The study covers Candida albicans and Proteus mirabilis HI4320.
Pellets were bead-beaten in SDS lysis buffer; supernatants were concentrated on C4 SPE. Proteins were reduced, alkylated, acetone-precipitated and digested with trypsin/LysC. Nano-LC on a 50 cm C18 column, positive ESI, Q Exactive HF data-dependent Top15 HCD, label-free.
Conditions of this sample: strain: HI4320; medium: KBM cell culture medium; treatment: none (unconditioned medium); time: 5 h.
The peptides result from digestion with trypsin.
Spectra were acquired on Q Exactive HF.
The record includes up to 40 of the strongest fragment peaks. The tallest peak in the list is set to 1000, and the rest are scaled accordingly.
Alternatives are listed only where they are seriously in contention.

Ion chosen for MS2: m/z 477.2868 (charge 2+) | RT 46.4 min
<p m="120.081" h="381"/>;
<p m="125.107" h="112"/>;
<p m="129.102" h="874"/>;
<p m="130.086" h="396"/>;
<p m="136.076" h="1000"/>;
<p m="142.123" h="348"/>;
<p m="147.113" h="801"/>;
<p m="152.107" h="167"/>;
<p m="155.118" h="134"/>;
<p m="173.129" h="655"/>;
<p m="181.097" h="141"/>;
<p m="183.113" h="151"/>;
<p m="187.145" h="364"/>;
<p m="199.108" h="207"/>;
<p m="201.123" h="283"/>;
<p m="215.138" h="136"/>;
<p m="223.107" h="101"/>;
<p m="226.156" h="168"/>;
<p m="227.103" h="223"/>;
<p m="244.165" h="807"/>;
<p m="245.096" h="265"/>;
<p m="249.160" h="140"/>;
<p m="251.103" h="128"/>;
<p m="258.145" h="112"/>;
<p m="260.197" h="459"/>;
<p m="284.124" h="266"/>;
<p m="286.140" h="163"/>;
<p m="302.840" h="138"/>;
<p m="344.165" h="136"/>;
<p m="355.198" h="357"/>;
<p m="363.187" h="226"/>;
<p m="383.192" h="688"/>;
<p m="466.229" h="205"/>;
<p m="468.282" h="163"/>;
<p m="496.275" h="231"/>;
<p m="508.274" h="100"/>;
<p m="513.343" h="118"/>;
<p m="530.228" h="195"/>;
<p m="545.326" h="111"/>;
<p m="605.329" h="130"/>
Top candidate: LTPEGVIPK, very high
Calculated monoisotopic mass: 952.5593 Da
Precursor mass error: -0.3 ppm
Explained intensity: 44%
Precursor neutral mass: 952.559 Da
Order taken from the database: L1-T2, P3-E4, G5-I7
Marked peaks:
* 147.11 = y1 +K
* 244.17 = y2 +P
* 513.34 = y5 +GVI
* 215.14 = b2 +LT
* 129.10 = y1-H2O
* 130.09 = y1-NH3
* 226.16 = y2-H2O
* 187.15 = a2
* 468.28 = parent-H2O 2+
* 284.12 = int. PEG
* 286.14 = int. EGV
* 383.19 = int. PEGV
* 496.28 = int. PEGVI